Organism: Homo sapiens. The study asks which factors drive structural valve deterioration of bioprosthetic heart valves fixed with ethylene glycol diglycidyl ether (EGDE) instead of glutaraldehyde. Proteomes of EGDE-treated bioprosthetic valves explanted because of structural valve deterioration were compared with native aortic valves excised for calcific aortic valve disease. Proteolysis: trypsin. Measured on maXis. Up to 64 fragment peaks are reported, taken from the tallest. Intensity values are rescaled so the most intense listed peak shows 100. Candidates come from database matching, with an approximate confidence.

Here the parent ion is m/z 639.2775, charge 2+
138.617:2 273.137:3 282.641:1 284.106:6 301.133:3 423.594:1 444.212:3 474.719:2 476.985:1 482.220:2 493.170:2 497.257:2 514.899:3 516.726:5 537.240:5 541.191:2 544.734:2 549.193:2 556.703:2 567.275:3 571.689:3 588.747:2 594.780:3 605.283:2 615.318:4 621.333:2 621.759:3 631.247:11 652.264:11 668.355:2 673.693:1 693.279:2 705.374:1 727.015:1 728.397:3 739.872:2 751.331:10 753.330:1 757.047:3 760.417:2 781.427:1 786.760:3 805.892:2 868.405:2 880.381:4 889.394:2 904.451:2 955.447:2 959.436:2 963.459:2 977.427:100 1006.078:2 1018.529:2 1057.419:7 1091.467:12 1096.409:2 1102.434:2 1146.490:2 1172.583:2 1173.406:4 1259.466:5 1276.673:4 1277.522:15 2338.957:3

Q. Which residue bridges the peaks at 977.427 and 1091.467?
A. Measured gap 114.040 versus residue mass 114.043: a match to asparagine (N).

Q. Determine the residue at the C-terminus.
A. Lysine (K)

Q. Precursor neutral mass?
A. 1276.540 Da, found by subtracting 1.00728 from the m/z and multiplying the difference by 2.

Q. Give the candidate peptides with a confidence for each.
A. {"WNPEVDC(cam)TEK": "99%"}

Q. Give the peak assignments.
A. y4 = 537.240, y5 = 652.264, y6 = 751.331, y7 = 880.381, y8 = 977.427, y9 = 1091.467, b2 = 301.133, y8-H2O = 959.436, b2-NH3 = 284.106, a2 = 273.137

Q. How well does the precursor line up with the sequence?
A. A theoretical m/z of 639.2770 puts the error at +0.8 ppm.

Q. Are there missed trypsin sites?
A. The peptide contains none.

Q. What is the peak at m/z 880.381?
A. The identity of the m/z 880.381 peak is y7: the last 7 residues (EVDCTEK), charge 1+.